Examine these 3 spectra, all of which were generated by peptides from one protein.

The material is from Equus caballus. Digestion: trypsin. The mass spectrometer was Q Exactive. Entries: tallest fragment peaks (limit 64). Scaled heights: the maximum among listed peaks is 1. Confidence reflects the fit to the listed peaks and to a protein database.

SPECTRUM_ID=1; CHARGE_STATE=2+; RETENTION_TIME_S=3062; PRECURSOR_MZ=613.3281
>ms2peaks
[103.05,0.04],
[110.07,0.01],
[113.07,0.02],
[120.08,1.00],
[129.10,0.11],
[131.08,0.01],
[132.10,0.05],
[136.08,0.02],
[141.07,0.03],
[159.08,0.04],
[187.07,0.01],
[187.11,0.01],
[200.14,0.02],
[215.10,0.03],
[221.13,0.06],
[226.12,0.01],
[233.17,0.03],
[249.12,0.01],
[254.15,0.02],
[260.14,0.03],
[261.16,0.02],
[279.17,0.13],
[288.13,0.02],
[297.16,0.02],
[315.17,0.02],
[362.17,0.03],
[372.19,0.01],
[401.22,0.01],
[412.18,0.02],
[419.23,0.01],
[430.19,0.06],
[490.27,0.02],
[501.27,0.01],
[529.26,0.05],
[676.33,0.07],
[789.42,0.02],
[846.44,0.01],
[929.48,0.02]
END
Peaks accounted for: imm. F 120.08 | y1 132.10 | a2 159.08 | b2 187.07 | int DV-CO 187.11 | int AK 200.14 | int DV 215.10 | int TF-CO 221.13 | int TF 249.12 | y2-H2O 261.16 | y2 279.17 | b3-H2O 297.16 | b3 315.17 | int DVF 362.17 | b4-H2O 412.18 | y4-H2O 419.23 | b4 430.19 | int KDVF 490.27 | a5 501.27 | b5 529.26 | b6 676.33 | b7 789.42 | b8 846.44 | b9-H2O 929.48
Suggested sequence: DAKDVFLGTFL [secure]

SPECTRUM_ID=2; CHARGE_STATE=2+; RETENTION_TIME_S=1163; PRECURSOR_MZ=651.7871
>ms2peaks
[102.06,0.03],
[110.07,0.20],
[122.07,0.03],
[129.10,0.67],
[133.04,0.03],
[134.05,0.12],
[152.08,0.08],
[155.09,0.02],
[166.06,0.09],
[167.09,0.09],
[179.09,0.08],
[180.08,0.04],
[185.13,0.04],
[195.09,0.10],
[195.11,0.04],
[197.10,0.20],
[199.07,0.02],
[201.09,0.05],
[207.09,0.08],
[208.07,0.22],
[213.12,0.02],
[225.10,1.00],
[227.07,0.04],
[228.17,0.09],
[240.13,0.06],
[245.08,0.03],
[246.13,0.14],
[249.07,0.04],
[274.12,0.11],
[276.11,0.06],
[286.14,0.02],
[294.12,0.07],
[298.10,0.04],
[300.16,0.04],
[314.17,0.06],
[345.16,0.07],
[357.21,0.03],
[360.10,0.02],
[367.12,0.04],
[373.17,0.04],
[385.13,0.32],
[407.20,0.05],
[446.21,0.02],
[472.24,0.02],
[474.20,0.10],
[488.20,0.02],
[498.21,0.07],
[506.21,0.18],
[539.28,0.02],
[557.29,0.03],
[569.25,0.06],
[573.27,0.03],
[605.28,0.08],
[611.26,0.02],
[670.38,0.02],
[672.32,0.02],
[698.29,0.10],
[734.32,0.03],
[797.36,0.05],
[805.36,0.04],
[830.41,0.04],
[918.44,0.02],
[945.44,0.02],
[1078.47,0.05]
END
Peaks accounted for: imm. E 102.06 | imm. H 110.07 | imm. C(cam) 133.04 | y1 134.05 | int IA 185.13 | a2 197.10 | int AE 201.09 | b2-H2O 207.09 | b2 225.10 | int ED-H2O 227.07 | int VK 228.17 | int ED 245.08 | int C[+57.0215]I-CO 246.13 | y2 249.07 | int C[+57.0215]I 274.12 | int HC[+57.0215] 298.10 | int AEV 300.16 | int IAE 314.17 | int C[+57.0215]IA 345.16 | int EVK 357.21 | y3-H2O 360.10 | b3-H2O 367.12 | int KED 373.17 | b3 385.13 | int VKED 472.24 | int C[+57.0215]IAE 474.20 | y4-H2O 488.20 | b4 498.21 | y4 506.21 | b5 569.25 | y5 605.28 | b6 698.29 | y6 734.32 | b7 797.36 | y7 805.36 | y8 918.44 | y9 1078.47
Suggested sequence: SHC[+57.0215]IAEVKEDD [secure]

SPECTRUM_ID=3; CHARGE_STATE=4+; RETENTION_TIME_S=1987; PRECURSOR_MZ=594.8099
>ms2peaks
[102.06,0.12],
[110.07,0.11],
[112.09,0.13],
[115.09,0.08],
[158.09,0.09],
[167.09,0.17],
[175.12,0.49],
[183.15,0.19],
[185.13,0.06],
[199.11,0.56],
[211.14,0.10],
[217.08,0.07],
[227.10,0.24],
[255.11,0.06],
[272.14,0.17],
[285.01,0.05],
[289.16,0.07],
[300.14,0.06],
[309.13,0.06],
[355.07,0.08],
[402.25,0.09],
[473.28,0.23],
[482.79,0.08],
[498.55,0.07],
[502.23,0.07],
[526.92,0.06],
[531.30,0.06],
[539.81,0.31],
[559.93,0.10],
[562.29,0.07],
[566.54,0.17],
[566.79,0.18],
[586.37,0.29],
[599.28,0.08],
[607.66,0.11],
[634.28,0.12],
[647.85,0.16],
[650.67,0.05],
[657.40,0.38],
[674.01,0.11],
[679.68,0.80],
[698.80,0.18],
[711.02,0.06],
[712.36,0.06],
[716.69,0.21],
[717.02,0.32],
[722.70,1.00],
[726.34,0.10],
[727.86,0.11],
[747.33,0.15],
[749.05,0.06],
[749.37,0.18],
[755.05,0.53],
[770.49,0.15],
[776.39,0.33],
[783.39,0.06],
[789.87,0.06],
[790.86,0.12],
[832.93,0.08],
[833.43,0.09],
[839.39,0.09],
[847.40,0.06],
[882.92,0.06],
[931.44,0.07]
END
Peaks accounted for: imm. E 102.06 | imm. H 110.07 | imm. R-NH3 112.09 | y1-NH3 158.09 | y1 175.12 | a2 183.15 | int LA 185.13 | int PE-CO 199.11 | b2 211.14 | int ES 217.08 | int PE 227.10 | y2-NH3 272.14 | y2 289.16 | int NH[+57.0215] 309.13 | y3 402.25 | y4 473.28 | y8++ 482.79 | int ESER 502.23 | y9-NH3++ 531.30 | y9++ 539.81 | y19++++ 566.54 | y19++++ 13C 566.79 | y5 586.37 | int PESER 599.28 | y15+++ 607.66 | y11++ 647.85 | y16+++ 650.67 | y6 657.40 | y17+++ 679.68 | b6 712.36 | y18+++ 722.70 | y12++ 727.86 | y19+++ 755.05 | y7 770.49 | y13++ 776.39 | y14++ 832.93 | y14++ 13C 833.43
Suggested sequence: LPESERLPC[+57.0215]SENH[+57.0215]LALALNR [probable]

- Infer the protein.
  Albumin (ALB, P35747).

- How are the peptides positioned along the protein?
  SHCIAEVKEDD (310-320), DAKDVFLGTFL (344-354), LPESERLPCSENHLALALNR (463-482).

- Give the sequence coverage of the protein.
  The peptides cover 42 of the 607 residues, i.e. 7%.